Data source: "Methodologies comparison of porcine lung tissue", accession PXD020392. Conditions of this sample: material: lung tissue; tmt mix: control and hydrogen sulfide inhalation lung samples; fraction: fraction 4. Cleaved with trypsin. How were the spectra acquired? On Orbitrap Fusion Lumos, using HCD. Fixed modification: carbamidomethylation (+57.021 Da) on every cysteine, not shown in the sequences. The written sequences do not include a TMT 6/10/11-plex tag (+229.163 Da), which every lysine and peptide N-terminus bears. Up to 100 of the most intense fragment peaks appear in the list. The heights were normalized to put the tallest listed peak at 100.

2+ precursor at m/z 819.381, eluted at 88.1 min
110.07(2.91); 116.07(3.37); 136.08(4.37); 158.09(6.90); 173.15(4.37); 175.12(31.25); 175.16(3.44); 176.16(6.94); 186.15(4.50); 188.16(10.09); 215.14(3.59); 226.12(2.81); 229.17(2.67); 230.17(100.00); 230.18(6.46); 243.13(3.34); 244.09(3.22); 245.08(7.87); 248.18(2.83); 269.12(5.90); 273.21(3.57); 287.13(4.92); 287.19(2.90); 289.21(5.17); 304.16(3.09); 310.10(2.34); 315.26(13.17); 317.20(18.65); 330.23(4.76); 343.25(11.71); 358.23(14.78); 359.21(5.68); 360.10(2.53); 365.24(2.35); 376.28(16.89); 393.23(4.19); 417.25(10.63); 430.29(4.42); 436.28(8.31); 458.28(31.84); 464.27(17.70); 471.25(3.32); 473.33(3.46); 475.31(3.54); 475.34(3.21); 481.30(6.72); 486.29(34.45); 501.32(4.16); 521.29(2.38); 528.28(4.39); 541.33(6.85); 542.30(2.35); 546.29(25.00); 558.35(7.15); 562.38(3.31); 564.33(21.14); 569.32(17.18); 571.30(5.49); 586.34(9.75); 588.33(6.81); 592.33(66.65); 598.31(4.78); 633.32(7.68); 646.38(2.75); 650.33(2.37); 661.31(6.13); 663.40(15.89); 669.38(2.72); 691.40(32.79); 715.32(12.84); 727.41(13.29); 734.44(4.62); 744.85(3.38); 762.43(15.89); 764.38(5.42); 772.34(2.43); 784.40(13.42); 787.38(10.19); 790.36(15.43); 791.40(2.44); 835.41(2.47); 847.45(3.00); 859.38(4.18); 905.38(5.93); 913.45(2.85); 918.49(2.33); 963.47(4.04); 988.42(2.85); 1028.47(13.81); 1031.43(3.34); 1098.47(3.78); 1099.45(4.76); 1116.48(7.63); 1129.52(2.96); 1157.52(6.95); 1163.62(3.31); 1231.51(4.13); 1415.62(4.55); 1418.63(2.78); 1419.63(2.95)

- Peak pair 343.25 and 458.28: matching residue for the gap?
  gap=115.03; residue=aspartate (D); residue mass=115.03

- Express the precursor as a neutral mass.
  1636.747 Da, which is the difference m/z − 1.00728 multiplied by 2.

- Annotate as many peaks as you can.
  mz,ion
175.12,y1
304.16,y2
417.25,y3
546.29,y4
661.31,y5
790.36,y6
905.38,y7
343.25,b1
458.28,b2
586.34,b3
158.09,y1-NH3
287.13,y2-NH3
528.28,y4-H2O
772.34,y6-H2O
988.42,y8-CH4SO
1116.48,y9-CH4SO
1231.51,y10-CH4SO
669.38,b4-CH4SO
784.40,b5-CH4SO
913.45,b6-CH4SO
1028.47,b7-CH4SO
1157.52,b8-CH4SO
315.26,a1
430.29,a2
558.35,a3
787.38,parent-CH4SO(2+)
360.10,internal-DED
230.17,cleaved tag

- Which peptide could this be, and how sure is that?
  LDQM[Oxidation]DEDELER
Certainty: 99%